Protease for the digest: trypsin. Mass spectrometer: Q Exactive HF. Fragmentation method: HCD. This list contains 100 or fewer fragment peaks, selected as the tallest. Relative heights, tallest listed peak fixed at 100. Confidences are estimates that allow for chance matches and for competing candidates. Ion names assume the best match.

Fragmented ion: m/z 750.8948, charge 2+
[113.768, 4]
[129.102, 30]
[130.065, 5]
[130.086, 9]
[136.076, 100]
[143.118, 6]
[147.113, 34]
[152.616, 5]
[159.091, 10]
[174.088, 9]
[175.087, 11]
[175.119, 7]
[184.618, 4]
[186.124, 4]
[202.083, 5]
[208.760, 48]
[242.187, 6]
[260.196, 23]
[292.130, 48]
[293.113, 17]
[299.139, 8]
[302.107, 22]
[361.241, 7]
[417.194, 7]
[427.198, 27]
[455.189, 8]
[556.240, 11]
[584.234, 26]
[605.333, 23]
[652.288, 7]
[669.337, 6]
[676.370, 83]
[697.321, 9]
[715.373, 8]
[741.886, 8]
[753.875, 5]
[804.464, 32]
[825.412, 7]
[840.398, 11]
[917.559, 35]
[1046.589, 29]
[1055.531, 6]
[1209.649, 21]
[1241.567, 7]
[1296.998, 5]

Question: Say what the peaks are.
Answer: y(1)-H2O at 129.102, y(1)-NH3 at 130.086, imm(Y) at 136.076, y(1) at 147.113, y(2)-H2O at 242.187, y(2) at 260.196, b(3) at 292.130, internal-YE at 293.113, y(3) at 361.241, a(4) at 427.198, b(4) at 455.189, a(5) at 556.240, b(5) at 584.234, y(10)++ at 605.333, y(6) at 676.370, b(6) at 697.321, y(12)++ at 715.373, p-H2O++ at 741.886, y(7) at 804.464, b(7) at 825.412, y(8) at 917.559, y(9) at 1046.589, y(10) at 1209.649

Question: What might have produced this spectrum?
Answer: AGYYELKPSMTLK (99%)

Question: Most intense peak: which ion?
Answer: m/z 136.076 represents imm(Y), namely the immonium ion of tyrosine.

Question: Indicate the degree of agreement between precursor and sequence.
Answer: Referenced to the computed m/z of 750.8920, the error is +3.8 ppm.

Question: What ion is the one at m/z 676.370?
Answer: The annotation at m/z 676.370 is y(6), which stands for the last 6 residues (PSMTLK), charge 1+.

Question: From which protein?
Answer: Endolytic murein transglycosylase (mltG, A0A3S6R3E6, Liquorilactobacillus nagelii), residues 82 to 94; the same sequence is also encoded elsewhere (other genes: 1).